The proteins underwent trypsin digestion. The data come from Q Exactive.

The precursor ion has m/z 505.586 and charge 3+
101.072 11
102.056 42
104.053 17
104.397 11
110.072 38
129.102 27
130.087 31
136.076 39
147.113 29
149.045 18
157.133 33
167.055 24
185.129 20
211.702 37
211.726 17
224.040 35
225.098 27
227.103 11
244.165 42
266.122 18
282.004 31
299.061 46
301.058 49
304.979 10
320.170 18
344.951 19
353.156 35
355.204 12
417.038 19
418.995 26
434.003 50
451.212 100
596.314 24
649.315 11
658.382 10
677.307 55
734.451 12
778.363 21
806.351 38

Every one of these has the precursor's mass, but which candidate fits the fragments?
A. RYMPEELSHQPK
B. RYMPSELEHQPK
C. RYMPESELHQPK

A fits best. The number of matched b and y ions is 8 for A, 4 for B and 5 for C.

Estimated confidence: 99%
Peak annotations:
101.072: imm(Q)
102.056: imm(E)
104.053: imm(M)
110.072: imm(H)
129.102: y1-H2O
130.087: y1-NH3
136.076: imm(Y)
147.113: y1
225.098: internal-SH
227.103: internal-PE
244.165: y2
266.122: b4-NH3^2+
320.170: b2
353.156: internal-SHQ
355.204: y6^2+
451.212: b3
596.314: y5
649.315: a5
677.307: b5
806.351: b6